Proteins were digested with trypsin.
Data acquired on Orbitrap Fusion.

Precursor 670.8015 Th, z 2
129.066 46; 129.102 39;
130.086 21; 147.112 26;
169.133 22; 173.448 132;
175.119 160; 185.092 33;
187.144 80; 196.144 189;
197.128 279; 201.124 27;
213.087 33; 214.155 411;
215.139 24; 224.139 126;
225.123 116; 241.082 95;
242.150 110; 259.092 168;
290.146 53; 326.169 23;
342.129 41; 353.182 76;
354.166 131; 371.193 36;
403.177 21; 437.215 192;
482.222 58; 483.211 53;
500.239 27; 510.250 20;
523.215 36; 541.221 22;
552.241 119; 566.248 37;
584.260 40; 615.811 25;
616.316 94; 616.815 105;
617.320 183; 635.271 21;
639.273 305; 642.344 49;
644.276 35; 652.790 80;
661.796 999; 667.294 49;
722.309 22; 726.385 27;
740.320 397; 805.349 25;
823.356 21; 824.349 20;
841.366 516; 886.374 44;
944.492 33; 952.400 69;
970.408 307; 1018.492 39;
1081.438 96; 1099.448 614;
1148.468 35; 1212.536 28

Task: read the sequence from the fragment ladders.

The neutral mass of the precursor (m/z 670.8015, 2+) is 1339.588 Da.

The y series is read from the C-terminus and starts from water plus a proton (19.018):
y1 175.119: +156.101 = R
y2 290.146: +115.027 = D
y3 437.215: +147.069 = F
y4 552.241: +115.026 = D
y5 639.273: +87.032 = S
y6 740.320: +101.047 = T
y7 841.366: +101.046 = T
y8 970.408: +129.042 = E
y9 1099.448: +129.040 = E
y10 1212.536: +113.088 = L/I
Going from the last y ion to the whole peptide (MH+): 128.06 = Q

The b series is read from the N-terminus and starts from a proton (1.007):
b2 242.150: +241.143 = perhaps L/I + Q (order unknown)
b3 371.193: +129.043 = E
b4 500.239: +129.046 = E

Peptide matched to the spectrum: QIEETTSDFDR, computed mass 1339.589 Da. The steps do not tell L from I, so the letters chosen there are not shown by the ladders.

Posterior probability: 0.99
Interpreted peaks: 175.119 y1, 214.155 a2, 224.139 b2-H2O, 225.123 b2-NH3, 241.082 int EE-H2O, 242.150 b2, 259.092 int EE, 290.146 y2, 353.182 b3-H2O, 354.166 b3-NH3, 371.193 b3, 437.215 y3, 482.222 b4-H2O, 483.211 b4-NH3, 500.239 b4, 541.221 y9-H2O^2, 552.241 y4, 584.260 b5-NH3, 639.273 y5, 661.796 precursor-H2O^2, 722.309 y6-H2O, 740.320 y6, 823.356 y7-H2O, 824.349 y7-NH3, 841.366 y7, 886.374 b8-H2O, 952.400 y8-H2O, 970.408 y8, 1081.438 y9-H2O, 1099.448 y9, 1148.468 b10-H2O, 1212.536 y10